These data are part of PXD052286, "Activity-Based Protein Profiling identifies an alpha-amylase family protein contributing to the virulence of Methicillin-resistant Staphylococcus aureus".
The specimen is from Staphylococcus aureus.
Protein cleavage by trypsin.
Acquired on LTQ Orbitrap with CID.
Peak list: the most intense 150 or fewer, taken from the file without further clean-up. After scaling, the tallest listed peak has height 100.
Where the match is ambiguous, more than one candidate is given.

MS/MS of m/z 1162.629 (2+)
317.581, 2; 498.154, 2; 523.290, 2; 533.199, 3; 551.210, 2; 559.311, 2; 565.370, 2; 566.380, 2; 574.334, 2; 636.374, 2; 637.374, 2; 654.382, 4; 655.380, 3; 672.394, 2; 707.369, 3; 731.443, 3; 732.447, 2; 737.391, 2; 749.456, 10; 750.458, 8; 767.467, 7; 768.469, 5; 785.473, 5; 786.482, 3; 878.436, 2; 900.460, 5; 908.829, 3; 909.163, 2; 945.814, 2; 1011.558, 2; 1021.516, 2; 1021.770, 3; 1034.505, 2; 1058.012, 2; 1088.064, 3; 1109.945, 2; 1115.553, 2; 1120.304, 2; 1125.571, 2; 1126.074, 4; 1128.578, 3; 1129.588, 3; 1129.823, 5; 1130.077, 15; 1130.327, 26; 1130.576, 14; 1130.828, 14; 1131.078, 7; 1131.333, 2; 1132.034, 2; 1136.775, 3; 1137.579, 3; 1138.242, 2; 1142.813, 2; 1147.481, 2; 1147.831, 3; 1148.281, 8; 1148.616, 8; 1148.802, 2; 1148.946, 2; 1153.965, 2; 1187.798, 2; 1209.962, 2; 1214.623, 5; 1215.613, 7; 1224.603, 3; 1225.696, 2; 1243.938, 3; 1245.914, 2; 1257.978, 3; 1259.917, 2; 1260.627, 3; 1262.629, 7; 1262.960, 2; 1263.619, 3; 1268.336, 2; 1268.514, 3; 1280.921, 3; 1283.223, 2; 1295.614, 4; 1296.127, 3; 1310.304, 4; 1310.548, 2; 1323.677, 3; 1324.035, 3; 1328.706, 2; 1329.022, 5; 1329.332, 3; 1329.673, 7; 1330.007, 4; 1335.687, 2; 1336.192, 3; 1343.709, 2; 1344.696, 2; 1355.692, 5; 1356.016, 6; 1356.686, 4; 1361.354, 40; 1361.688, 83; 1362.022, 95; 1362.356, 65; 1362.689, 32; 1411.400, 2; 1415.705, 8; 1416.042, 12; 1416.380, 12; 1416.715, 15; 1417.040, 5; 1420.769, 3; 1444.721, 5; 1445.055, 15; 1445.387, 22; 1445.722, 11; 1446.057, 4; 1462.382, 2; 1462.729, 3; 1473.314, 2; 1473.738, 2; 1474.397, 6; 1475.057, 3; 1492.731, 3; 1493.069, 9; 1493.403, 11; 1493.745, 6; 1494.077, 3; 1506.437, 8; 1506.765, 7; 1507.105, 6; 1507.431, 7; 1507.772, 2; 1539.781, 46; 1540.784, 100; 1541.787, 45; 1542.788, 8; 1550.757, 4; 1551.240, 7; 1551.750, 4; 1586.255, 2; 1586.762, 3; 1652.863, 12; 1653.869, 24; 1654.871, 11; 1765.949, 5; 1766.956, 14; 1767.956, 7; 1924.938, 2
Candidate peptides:
#1 TTTVGVIIPDISNIYYSQLAR: 90%
Molecular formula: C105H170N26O33
Calculated monoisotopic mass: 2323.2424 Da
Share of listed intensity explained: 9%
Bond coverage: 7 of 20
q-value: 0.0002
Source protein: Catabolite control protein A (ccpA, P67655)
Observed mass: 2323.243 Da
Peak identities:
559.31 b6
574.33 y5
654.38 b7-H2O
655.38 b7-H2O isotope
672.39 b7
737.39 y6
767.47 b8-H2O
768.47 b8-H2O isotope
785.47 b8
786.48 b8 isotope
900.46 y7
1214.62 y10
1539.78 y13
1652.86 y14
1765.95 y15